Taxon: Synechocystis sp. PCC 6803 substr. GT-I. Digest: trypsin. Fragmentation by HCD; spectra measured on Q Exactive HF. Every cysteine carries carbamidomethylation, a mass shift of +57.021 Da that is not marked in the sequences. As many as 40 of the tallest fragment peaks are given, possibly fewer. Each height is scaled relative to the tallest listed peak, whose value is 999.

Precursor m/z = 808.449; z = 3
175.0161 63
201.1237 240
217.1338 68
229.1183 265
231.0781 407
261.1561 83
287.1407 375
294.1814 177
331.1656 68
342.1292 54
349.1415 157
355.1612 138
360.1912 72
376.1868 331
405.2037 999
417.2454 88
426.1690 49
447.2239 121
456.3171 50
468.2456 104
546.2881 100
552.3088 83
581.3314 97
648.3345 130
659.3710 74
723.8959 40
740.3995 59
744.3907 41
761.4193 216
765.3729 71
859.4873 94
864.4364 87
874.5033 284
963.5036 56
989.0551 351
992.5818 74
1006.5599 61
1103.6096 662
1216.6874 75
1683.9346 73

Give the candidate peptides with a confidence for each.
DIFAPPVPEQIIPFSLIEGVNK
Match confidence: near certain

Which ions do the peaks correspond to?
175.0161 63 ?
201.1237 240 a2
217.1338 68 ?
229.1183 265 b2
231.0781 407 ?
261.1561 83 y2
287.1407 375 ?
294.1814 177 PPV internal
331.1656 68 ?
342.1292 54 ?
349.1415 157 ?
355.1612 138 PEQ internal
360.1912 72 ?
376.1868 331 b3
405.2037 999 ?
417.2454 88 y4
426.1690 49 ?
447.2239 121 b4
456.3171 50 ?
468.2456 104 PEQI internal
546.2881 100 y5
552.3088 83 y10^2
581.3314 97 PEQII internal
648.3345 130 PPVPEQ internal
659.3710 74 y6
723.8959 40 ?
740.3995 59 b7
744.3907 41 ?
761.4193 216 ?
765.3729 71 ?
859.4873 94 y8
864.4364 87 ?
874.5033 284 ?
963.5036 56 ?
989.0551 351 y18^2
992.5818 74 ?
1006.5599 61 y9
1103.6096 662 y10
1216.6874 75 y11
1683.9346 73 y15

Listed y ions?
y2, y4, y5, y6, y8, y9, y10, y11, y15 and y18.

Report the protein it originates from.
Slr1944 protein (slr1944, P74506), residues 425 to 446.

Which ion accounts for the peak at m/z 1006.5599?
m/z 1006.5599, ion y9, the last 9 residues (FSLIEGVNK), charge 1+.